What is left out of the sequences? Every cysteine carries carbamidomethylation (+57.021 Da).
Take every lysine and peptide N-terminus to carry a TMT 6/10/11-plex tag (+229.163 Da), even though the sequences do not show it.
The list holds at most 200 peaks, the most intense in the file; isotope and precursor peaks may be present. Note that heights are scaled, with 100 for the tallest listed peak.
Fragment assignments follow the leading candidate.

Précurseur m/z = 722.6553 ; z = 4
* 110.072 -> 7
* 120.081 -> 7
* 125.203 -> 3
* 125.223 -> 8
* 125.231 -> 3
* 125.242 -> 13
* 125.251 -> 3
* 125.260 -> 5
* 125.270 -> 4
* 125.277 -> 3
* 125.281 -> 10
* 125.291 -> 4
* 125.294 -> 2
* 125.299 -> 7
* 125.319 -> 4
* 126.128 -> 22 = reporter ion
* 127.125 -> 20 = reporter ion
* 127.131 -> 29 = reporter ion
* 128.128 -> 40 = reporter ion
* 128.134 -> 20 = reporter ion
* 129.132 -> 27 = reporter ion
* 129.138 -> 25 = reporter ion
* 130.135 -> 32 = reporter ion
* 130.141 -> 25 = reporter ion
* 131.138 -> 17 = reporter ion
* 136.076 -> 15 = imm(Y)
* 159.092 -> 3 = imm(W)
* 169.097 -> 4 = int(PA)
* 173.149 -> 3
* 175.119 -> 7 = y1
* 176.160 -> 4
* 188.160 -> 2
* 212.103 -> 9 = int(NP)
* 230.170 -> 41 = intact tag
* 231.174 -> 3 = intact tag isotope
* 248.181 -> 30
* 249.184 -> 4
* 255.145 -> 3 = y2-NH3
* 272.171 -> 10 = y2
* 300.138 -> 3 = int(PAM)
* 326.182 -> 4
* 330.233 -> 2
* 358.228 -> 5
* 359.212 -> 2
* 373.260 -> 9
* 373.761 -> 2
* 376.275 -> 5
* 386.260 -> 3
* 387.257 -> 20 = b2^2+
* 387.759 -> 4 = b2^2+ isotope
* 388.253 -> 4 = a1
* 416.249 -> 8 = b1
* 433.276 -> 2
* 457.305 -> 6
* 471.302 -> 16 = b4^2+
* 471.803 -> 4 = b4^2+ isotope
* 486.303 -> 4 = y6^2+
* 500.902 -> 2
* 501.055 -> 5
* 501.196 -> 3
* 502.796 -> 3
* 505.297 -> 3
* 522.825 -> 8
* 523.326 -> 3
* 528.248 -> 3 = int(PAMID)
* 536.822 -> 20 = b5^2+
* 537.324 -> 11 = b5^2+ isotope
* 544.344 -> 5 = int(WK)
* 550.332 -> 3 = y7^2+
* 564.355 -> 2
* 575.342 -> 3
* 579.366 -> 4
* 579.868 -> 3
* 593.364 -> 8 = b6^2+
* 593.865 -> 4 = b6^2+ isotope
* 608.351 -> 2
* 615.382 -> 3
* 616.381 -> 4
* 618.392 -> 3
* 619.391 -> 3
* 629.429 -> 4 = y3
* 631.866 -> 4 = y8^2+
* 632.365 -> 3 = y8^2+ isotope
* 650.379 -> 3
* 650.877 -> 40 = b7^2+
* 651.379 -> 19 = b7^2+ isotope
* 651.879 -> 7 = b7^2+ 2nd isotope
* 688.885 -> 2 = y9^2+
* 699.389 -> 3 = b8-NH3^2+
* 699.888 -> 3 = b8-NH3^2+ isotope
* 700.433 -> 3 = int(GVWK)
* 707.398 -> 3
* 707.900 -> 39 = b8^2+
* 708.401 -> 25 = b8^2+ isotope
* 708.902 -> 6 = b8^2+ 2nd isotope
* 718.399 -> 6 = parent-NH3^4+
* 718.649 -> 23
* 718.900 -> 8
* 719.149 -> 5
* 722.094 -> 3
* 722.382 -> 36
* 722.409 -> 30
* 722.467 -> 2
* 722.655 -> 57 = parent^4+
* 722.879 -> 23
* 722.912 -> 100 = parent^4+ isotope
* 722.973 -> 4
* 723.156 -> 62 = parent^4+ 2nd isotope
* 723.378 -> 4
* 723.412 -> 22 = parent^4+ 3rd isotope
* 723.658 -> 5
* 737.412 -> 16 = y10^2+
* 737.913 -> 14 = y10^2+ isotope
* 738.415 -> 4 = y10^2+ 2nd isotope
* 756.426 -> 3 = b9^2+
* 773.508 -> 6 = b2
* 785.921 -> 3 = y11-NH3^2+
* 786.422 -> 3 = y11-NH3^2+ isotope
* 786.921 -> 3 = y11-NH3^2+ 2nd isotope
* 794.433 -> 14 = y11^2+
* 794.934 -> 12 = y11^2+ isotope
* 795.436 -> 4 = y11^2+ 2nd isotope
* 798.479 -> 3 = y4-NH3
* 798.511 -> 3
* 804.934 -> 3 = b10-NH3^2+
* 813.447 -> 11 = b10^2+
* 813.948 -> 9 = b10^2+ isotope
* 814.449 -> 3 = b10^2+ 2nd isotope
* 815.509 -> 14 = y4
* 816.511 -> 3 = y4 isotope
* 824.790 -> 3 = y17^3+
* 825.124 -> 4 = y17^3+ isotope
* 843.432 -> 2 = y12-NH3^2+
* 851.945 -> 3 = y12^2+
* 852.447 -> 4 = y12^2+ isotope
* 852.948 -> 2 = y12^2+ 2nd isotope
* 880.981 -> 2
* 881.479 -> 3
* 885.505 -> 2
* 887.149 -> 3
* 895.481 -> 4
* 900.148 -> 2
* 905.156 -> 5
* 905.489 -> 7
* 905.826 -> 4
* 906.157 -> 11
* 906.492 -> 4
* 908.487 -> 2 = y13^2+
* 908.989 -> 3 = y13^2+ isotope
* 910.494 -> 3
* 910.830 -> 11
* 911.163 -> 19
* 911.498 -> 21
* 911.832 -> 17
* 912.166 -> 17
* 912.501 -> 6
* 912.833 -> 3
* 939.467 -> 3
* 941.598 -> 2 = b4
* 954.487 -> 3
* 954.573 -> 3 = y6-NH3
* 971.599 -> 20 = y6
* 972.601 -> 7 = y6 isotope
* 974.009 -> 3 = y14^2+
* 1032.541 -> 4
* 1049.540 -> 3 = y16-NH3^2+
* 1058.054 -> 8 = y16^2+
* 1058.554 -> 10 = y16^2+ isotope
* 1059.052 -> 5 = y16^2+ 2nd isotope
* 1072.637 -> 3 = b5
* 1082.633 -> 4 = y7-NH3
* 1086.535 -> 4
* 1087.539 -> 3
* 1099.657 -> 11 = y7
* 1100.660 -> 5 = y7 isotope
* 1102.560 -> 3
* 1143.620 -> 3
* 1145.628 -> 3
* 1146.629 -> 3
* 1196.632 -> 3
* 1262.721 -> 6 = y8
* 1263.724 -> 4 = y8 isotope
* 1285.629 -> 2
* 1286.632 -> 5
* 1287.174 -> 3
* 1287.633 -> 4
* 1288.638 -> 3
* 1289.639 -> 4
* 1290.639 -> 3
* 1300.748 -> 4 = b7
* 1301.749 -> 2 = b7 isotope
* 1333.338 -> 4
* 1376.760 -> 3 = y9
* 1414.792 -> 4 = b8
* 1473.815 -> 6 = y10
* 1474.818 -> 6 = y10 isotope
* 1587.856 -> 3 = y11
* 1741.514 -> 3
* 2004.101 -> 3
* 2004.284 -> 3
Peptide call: WKPAMIDNPNYQGVWKPR
Confidence: near certain
Alternatives: none in contention
Modifications: only the fixed ones
Error: -0.5 ppm
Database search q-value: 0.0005
Protein: Calnexin (CANX, A0A8C5F3Z3)
Protein positions: 407-424
Observed mass: 2886.592 Da

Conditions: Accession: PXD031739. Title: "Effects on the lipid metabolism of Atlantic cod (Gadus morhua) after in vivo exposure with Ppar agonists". Sample from Gadus morhua. Juvenile male Atlantic cod were injected with the Ppar agonists WY-14,643 or GW501516 at low and high dose, or with solvent control. Liver proteomics with TMT 10-plex labelling was used to study effects on lipid metabolism. The sample: material: liver. The protein sample was treated with trypsin for digestion. The spectra come from Q Exactive, and fragmentation was by HCD.